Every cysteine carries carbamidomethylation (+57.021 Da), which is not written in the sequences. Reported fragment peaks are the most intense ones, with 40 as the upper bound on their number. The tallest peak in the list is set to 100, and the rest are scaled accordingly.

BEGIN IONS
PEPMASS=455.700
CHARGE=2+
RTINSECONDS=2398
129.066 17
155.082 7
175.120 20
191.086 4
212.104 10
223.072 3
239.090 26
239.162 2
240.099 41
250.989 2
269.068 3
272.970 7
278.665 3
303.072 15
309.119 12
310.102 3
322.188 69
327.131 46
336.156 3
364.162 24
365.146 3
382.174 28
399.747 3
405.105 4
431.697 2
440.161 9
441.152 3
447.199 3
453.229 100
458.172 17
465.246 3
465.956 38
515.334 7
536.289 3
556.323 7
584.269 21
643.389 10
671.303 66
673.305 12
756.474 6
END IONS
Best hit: [Gln->pyro-Glu]-QQSMMFR
P(correct): 0.99
Competing matches: none in contention
PTMs: cyclisation to pyroglutamate on the N-terminus
Molecular formula: C38H59N11O11S2
Matched intensity: 64%
Protein: Cytochrome b (MT-CYB, P00156)
Position in protein: 312-318
Species: Homo sapiens
Precursor neutral mass: 909.385 Da
Stretches of unproven order: Q1-Q2
Labelled peaks:
- 175.120: y1
- 212.104: a2
- 223.072: b2-NH3
- 240.099: b2
- 309.119: b3-H2O
- 310.102: b3-NH3
- 322.188: y2
- 327.131: b3
- 336.156: y5^2+
- 440.161: b4-H2O
- 453.229: y3
- 458.172: b4
- 584.269: y4
- 671.303: y5

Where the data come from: In terms of species, the sample is from Homo sapiens. Protein digestion was performed with trypsin. Fragmentation was done with HCD.